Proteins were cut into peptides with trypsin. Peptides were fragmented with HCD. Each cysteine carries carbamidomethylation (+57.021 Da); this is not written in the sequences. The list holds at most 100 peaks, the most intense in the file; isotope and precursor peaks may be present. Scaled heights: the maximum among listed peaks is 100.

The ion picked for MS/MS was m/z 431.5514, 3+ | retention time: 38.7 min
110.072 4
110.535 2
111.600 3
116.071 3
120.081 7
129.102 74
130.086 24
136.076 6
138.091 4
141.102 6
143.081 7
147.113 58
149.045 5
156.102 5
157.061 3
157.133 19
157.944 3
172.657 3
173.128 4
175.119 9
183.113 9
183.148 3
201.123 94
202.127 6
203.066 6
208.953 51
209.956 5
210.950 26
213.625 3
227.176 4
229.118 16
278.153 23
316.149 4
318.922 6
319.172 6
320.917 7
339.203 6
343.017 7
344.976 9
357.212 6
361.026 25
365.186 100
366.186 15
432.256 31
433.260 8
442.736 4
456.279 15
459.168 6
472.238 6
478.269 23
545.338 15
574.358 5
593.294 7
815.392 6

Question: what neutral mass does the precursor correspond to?
With 1.00728 as the proton mass, (m/z − 1.00728) × 3 = 1291.632 Da.

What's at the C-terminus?
That is lysine (K).

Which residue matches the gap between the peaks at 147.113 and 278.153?
It works out to 131.040, which fits methionine (M) (residue mass 131.040).

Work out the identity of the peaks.
147.113 y1 | 278.153 y2 | 365.186 y3 | 478.269 y4 | 593.294 y5 | 229.118 b2 | 357.212 b3 | 456.279 b4 | 129.102 y1-H2O | 130.086 y1-NH3 | 339.203 b3-H2O | 201.123 a2 | 316.149 DIS internal | 472.238 KVED internal | 202.127 a2 M+1 | 366.186 y3 M+1

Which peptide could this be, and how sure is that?
1. DLKVEDDISMK (almost certain)

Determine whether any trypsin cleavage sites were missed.
The sequence shows 1: after K3.

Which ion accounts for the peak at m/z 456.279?
That peak, m/z 456.279, is b4: the first 4 residues (DLKV), charge 1+.

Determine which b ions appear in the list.
b2, b3 and b4.

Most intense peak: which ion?
Peak m/z 365.186 -> y3: the last 3 residues (SMK), charge 1+.